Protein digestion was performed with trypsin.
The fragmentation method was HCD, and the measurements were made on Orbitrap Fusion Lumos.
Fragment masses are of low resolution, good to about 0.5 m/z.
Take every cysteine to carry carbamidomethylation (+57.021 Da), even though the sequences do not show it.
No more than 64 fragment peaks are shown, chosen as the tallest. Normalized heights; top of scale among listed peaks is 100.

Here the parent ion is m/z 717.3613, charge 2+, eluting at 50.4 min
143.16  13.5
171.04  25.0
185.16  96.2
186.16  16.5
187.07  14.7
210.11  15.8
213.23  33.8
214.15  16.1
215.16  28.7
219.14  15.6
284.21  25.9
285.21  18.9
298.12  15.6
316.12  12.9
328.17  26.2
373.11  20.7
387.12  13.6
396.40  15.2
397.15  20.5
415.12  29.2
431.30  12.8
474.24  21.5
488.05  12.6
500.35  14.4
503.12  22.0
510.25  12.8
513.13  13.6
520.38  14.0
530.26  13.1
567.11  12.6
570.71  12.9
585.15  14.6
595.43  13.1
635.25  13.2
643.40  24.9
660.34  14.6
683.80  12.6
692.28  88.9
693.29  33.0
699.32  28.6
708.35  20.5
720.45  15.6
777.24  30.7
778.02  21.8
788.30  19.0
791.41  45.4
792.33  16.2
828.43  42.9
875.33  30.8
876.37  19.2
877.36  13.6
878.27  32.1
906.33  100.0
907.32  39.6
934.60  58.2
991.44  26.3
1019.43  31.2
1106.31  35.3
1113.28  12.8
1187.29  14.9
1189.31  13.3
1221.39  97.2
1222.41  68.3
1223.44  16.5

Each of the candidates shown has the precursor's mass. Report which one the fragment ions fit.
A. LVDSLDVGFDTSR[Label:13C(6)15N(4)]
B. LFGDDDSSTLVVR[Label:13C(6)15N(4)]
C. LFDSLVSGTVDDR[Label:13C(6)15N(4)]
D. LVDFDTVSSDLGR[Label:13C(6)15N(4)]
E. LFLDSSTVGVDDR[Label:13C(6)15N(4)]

Candidate A: LVDSLDVGFDTSR[Label:13C(6)15N(4)].

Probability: 99%
Marked peaks:
- y3 +TSR[Label:13C(6)15N(4)], 373.11
- y4 +D, 488.05
- y5 +F, 635.25
- y6 +G, 692.28
- y7 +V, 791.41
- y7^2+, 396.40
- y8 +D, 906.33
- y9 +L, 1019.43
- y10 +S, 1106.31
- y11 +D, 1221.39
- b2 +LV, 213.23
- b3 +D, 328.17
- b4 +S, 415.12
- b6 +LD, 643.40
- b4-18, 397.15
- a5, 500.35
- y1 or a2, 185.16
- a4 or y7-18^2+, 387.12
- b5-18 or y9^2+, 510.25
- parent-18^2+, 708.35
- y6 iso1, 693.29
- y7 iso1, 792.33
- y8 iso1, 907.32
- y11 iso1, 1222.41